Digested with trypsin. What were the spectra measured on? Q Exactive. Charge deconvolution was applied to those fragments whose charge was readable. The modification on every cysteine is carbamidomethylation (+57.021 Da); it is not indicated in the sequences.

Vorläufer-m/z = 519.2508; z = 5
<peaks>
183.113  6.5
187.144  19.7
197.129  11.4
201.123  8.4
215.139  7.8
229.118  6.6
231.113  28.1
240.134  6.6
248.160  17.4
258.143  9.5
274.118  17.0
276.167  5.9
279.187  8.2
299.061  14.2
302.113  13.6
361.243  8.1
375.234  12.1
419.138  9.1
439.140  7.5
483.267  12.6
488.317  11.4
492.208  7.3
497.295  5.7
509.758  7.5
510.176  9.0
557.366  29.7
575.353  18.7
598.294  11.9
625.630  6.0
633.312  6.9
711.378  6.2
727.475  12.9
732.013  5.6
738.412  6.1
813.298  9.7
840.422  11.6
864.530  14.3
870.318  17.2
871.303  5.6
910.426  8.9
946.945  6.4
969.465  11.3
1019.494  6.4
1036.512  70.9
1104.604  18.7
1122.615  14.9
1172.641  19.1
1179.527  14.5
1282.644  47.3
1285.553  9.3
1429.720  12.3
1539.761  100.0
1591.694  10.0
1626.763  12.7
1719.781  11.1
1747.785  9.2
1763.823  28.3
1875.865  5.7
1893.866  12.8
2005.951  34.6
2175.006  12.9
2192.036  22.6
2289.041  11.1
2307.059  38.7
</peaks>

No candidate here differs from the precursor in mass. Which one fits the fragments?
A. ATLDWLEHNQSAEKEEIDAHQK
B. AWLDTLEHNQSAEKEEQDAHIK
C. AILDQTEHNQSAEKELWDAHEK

The peptide is ATLDWLEHNQSAEKEEIDAHQK (A). Match counts for b and y ions: 11 for A, 7 for B and 0 for C.

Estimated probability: 0.99
Peak assignments: 483.267 y4, 598.294 y5, 711.378 y6, 840.422 y7, 969.465 y8, 1626.763 y14, 1763.823 y15, 946.945 y16^2, 2005.951 y17, 2192.036 y18, 2307.059 y19, 258.143 y2-NH3, 1875.865 y16-NH3, 2175.006 y18-NH3, 2289.041 y19-H2O